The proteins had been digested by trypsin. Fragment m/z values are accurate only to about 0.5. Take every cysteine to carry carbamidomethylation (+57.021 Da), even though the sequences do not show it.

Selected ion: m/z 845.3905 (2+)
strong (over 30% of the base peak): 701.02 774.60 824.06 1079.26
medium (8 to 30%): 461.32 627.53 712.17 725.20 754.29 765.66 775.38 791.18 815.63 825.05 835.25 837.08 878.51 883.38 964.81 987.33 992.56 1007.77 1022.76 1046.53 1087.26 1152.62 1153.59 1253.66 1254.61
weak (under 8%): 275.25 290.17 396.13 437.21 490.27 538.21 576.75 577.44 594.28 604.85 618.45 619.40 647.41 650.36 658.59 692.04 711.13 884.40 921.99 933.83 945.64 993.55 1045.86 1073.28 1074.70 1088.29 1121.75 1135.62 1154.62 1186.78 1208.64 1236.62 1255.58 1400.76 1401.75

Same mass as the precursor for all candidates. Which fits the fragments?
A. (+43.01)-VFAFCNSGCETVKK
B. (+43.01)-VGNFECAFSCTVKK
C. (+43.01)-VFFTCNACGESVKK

Candidate C, (+43.01)-VFFTCNACGESVKK.

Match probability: 85%
Peak labels:
| m/z | ion |
|---|---|
| 275.25 | y2 +KK |
| 461.32 | y4 +SV |
| 647.41 | y6 +GE |
| 878.51 | y8 +AC |
| 992.56 | y9 +N |
| 1152.62 | y10 +C |
| 576.75 | y10²⁺ |
| 1253.66 | y11 +T |
| 627.53 | y11²⁺ |
| 1400.76 | y12 +F |
| 701.02 | y12²⁺ |
| 774.60 | y13²⁺ +F |
| 290.17 | b2 +(+43.01)-VF |
| 437.21 | b3 +F |
| 538.21 | b4 +T |
| 883.38 | b7 +CNA |
| 1135.62 | y10-NH3 |
| 1236.62 | y11-NH3 |
| 765.66 | y13-H2O²⁺ |
| 884.40 | b7 iso1 |
| 993.55 | y9 iso1 |
| 1153.59 | y10 iso1 |
| 1254.61 | y11 iso1 |
| 1401.75 | y12 iso1 |